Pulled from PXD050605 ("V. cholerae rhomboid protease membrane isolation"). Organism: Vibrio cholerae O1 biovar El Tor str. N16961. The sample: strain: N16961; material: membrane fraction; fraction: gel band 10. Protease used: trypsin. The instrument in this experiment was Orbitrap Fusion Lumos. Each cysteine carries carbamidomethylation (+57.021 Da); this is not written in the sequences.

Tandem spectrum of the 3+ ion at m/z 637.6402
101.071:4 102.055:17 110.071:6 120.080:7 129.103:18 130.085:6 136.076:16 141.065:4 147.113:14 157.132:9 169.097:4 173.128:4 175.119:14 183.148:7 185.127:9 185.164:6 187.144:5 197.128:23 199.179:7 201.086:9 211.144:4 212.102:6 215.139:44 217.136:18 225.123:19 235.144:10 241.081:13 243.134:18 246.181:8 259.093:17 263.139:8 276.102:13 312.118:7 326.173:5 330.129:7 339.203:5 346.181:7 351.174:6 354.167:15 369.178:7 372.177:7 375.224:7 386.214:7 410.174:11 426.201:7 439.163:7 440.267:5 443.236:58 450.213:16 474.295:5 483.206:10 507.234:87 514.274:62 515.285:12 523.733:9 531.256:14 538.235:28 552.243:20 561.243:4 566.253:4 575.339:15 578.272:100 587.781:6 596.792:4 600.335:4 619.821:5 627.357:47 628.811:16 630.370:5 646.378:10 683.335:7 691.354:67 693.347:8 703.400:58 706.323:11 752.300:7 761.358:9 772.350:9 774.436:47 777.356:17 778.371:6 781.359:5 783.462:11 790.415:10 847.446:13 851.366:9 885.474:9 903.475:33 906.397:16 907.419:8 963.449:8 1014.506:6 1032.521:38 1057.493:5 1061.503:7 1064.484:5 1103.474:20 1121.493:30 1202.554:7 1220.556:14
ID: VYM[Oxidation]QPAAEGTGVIAGGAM[Oxidation]R
Chance of being right: 99%
Chemical formula: C80H131N23O27S2; Matched intensity: 48%; Bond coverage: 13 of 18; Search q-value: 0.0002; Source protein: Small ribosomal subunit protein uS5 (rpsE, Q9KP01); Measured neutral mass: 1909.899 Da
Ions assigned:
mz,ion
101.071,imm. Q
102.055,imm. E
136.076,imm. Y
175.119,y1
235.144,a2
263.139,b2
276.102,int GAM[Oxidation]
346.181,y7²⁺
369.178,int PAAE
386.214,y4-CH4SO
410.174,b3
426.201,int PAAEG
439.163,int YM[Oxidation]Q
443.236,y5-CH4SO
450.213,y4
507.234,y5
514.274,y6-CH4SO
538.235,b4
561.243,y6-NH3
578.272,y6
627.357,y7-CH4SO
691.354,y7
706.323,b6
777.356,b7
847.446,y9
906.397,b8
1057.493,b11-CH4SO
1103.474,b11-H2O
1121.493,b11
1202.554,b12-H2O
1220.556,b12
Probably co-isolated: ELEEAGATVEVK, charge 2, m/z 637.83; its peaks: y1 147.113, b2 243.134, y2 246.181, b3 372.177, y3 375.224, y4 474.295, y5 575.339, y6 646.378, y7 703.400, y8 774.436, y9 903.475, y10 1032.521